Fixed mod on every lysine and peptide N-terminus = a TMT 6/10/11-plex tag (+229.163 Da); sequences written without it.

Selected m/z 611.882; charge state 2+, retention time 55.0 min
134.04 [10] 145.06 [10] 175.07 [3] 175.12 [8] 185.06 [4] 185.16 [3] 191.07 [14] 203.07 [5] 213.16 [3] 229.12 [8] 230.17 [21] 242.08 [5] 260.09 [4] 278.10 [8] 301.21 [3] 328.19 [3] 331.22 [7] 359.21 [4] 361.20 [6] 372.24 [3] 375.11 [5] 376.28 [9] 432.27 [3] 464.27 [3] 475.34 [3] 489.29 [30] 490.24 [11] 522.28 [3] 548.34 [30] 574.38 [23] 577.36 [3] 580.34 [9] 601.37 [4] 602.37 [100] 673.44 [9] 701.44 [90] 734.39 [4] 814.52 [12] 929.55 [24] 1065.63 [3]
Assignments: 376.28 [y1], 301.21 [b1], 372.24 [b2], 230.17 [whole tag]
Proposed sequence: AALFNTK, probability 0.50; or something unlisted, probability 0.50

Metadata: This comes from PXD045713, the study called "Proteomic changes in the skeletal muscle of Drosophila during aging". Species sampled: Drosophila melanogaster. Enzyme used for proteolysis: trypsin. The spectra come from Orbitrap Fusion, and fragmentation was by HCD.